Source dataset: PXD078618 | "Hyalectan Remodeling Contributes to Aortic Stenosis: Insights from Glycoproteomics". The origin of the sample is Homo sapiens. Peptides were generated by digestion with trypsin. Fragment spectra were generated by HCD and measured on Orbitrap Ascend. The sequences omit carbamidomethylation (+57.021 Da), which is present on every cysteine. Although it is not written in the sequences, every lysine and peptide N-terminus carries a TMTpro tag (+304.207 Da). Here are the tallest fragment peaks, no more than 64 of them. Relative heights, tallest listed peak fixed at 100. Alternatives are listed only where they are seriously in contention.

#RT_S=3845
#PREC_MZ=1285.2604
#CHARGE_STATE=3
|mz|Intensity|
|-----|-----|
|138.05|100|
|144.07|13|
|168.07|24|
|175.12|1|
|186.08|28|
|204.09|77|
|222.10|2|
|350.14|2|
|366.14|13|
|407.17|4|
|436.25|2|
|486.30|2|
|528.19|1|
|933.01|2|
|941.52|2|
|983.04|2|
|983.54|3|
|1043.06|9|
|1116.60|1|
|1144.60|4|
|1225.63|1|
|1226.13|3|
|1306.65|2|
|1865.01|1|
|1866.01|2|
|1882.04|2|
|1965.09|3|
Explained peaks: [(175.12, "y1"), (486.30, "y4"), (436.25, "b1"), (138.05, "HexNAc fragment oxonium"), (144.07, "HexNAc fragment oxonium"), (168.07, "HexNAc-2H2O oxonium"), (186.08, "HexNAc-H2O oxonium"), (204.09, "HexNAc oxonium"), (366.14, "HexHexNAc oxonium"), (528.19, "Hex2HexNAc oxonium"), (941.52, "Y0 2+"), (1043.06, "Y1 2+"), (1144.60, "Y2 2+"), (1225.63, "Y3 2+"), (1306.65, "Y4 2+"), (1882.04, "Y0"), (1226.13, "Y3 2+ M+1")]
Sequence: MIENGSLSFLPTLR with an N-glycan of about 1972 Da, composition not settled (90%)